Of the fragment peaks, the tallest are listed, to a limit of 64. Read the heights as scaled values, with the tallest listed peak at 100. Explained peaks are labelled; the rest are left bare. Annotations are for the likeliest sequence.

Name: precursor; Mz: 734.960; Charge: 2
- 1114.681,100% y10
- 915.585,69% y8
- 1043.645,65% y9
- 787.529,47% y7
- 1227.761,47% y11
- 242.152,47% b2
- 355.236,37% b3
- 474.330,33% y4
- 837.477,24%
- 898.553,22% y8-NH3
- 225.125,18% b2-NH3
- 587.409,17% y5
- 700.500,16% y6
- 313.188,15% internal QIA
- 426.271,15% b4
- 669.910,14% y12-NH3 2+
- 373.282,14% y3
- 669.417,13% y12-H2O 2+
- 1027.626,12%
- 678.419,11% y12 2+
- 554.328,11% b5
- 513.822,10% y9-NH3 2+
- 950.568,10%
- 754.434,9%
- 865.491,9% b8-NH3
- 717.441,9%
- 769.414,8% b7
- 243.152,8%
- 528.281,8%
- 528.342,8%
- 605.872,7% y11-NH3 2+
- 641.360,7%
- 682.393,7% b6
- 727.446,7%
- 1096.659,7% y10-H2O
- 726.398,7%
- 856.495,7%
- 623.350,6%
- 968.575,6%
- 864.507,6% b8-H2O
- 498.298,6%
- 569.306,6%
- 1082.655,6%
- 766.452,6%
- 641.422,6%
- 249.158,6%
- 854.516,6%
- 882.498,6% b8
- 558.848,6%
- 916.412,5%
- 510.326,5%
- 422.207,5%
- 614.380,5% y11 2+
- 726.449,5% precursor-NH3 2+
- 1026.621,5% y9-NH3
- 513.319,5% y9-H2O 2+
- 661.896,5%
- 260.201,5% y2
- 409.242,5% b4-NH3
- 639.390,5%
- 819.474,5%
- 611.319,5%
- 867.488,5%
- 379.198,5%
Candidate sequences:
- LQIAQQSLLTLLK (70%)
- IQIAQQSLLTLLK (30%)
Observed mass: 1467.905 Da

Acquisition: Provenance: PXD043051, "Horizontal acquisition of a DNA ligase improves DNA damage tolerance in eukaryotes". Species sampled: Adineta vaga. Sample details: material: whole animal soluble protein extract. enzyme=trypsin. Run on timsTOF Pro.